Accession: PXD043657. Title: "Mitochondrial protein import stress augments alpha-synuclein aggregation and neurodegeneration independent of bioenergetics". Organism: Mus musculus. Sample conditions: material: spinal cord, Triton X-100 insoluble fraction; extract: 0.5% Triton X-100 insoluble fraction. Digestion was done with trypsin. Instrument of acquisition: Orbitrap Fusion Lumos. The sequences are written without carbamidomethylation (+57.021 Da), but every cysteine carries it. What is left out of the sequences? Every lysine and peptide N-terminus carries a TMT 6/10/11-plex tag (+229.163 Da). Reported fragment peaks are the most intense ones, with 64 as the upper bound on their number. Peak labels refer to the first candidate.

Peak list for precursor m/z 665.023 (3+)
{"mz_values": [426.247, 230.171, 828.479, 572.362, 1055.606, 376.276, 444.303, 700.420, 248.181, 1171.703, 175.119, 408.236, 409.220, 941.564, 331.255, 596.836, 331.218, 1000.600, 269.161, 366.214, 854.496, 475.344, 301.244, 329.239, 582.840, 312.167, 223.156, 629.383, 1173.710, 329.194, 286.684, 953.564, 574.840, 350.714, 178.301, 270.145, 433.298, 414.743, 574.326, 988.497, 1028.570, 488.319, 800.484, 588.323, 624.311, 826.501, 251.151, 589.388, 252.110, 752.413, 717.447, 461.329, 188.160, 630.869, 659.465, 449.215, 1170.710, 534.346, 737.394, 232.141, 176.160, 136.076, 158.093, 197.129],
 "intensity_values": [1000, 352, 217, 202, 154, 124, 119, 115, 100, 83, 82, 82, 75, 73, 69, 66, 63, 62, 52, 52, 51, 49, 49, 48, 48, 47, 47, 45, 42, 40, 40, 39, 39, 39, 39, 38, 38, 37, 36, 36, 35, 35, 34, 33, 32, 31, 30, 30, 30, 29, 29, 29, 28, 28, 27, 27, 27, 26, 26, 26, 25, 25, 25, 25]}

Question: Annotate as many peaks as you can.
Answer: y1 +R at 175.119, y2 +G at 232.141, y3 +P at 329.194, y4 +P at 426.247, b1 +T at 331.218, b2 +L at 444.303, b3 +Q at 572.362, b4 +Q at 700.420, b5 +Q at 828.479, b6 +I at 941.564, b7 +N at 1055.606, b8(2+) +H at 596.836, y1-NH3 at 158.093, y3-NH3 at 312.167, y4-H2O at 408.236, y4-NH3 at 409.220, y6-CH4SO at 624.311, y7-CH4SO at 737.394, y9-CH4SO at 988.497, b8-NH3(2+) at 588.323, a5 at 800.484, internal HI-CO at 223.156, internal HI at 251.151, internal NH at 252.110, tag ion at 230.171

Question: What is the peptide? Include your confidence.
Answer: TLQQQINHIM[Oxidation]DPPGR
Confidence: 99%
Next best: n/a

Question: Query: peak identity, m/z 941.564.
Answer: Ion b6 is the peak at m/z 941.564: the first 6 residues (TLQQQI), charge 1+.

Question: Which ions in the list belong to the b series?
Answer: b1, b2, b3, b4, b5, b6, b7 and b8.

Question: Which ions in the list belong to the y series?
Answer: y1, y2, y3 and y4.